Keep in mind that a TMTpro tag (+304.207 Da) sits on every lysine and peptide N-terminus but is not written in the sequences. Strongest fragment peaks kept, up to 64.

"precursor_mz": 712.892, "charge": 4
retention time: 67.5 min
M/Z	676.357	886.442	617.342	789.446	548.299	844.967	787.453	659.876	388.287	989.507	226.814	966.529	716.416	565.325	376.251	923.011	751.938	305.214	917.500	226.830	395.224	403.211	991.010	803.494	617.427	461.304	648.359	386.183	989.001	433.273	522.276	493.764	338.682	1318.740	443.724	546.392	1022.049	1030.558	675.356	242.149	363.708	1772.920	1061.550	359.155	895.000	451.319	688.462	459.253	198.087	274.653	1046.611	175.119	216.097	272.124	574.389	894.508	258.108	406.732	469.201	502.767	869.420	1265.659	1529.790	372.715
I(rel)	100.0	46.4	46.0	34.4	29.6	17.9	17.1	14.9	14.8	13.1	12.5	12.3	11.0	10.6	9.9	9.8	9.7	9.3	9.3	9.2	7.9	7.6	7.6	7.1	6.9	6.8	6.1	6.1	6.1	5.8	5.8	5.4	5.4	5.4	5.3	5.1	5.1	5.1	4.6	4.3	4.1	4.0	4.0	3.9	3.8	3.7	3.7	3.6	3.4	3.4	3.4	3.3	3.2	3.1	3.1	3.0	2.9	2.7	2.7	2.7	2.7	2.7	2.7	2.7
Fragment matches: y1+ +R 175.12 | y3+ +PM 403.21 | y5+ +TL 617.34 | y8+ +PGN[Deamidated] 886.44 | y8++ 443.72 | y9+ +K 1318.74 | y9++ 659.88 | y10++ +I 716.42 | y11++ +A 751.94 | y12++ +A 787.45 | y13++ +D 844.97 | y14++ +V 894.51 | y15++ +G 923.01 | y16++ +S 966.53 | y17++ +Q 1030.56 | b1+ +A 376.25 | b2+ +G 433.27 | b3+ +D 548.30 | b4+ +Q 676.36 | b5+ +I 789.45 | b6+ +Q 917.50 | b8+ +SG 1061.55 | y3-NH3+ 386.18 | y8-NH3+ 869.42 | y17-NH3++ 1022.05 | a4+ 648.36 | internal QS-H2O 198.09 | internal QS 216.10 | internal QI 242.15 | internal DAA 258.11 | internal GVD 272.12 | internal SGVD 359.16 | internal IK 546.39 | internal AIK 617.43 | internal AAIK 688.46 | tag ion 305.21
Proposed peptide: AGDQIQSGVDAAIKPGN[Deamidated]TLPMR
Assignment confidence: 0.98
Mods: deamidation on N17
Elemental formula: C110[13C]14H208N30[15N]4O39S
Share of listed intensity explained: 75%
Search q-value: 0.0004
Measured neutral mass: 2847.539 Da

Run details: Proteins were subjected to digestion with trypsin. The instrument used was Orbitrap Fusion Lumos.